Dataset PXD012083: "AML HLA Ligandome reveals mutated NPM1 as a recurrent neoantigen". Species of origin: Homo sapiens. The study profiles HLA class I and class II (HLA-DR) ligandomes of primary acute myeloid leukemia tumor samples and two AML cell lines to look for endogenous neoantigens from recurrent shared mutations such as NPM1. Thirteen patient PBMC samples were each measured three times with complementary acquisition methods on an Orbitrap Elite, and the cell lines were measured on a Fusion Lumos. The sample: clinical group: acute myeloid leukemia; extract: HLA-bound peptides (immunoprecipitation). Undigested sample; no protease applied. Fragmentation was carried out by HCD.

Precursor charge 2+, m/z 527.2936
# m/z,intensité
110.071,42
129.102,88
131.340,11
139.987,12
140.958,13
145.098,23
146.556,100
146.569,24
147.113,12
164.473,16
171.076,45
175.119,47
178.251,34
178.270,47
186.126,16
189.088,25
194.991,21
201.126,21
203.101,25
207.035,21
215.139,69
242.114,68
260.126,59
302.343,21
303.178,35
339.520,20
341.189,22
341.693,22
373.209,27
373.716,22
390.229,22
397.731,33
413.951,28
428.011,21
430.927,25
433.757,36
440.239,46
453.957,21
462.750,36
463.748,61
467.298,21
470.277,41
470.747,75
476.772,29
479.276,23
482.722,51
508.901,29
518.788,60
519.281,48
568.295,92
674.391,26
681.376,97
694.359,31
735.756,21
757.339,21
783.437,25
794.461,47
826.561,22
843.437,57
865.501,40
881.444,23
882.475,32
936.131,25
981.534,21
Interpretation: TSALIQHQR (99%)
PTMs: none
Chemical formula: C44H76N16O14
Monoisotopic mass: 1052.5727 Da
Precursor mass error: -0.0 ppm
Share of listed intensity explained: 35%
Bonds covered: 8 of 8
Organism: Homo sapiens
Observed mass: 1052.573 Da
Ions assigned: {"y1 +R": 175.119, "y2 +Q": 303.178, "y3 +H": 440.239, "y4 +Q": 568.295, "y5 +I": 681.376, "y5++": 341.189, "y6 +L": 794.461, "y6++": 397.731, "y7 +A": 865.501, "y8++ +S": 476.772, "b2 +TS": 189.088, "b3 +A": 260.126, "b4 +L": 373.209, "b2-H2O": 171.076, "b3-H2O": 242.114, "prec-NH3++": 518.788, "immonium H": 110.071}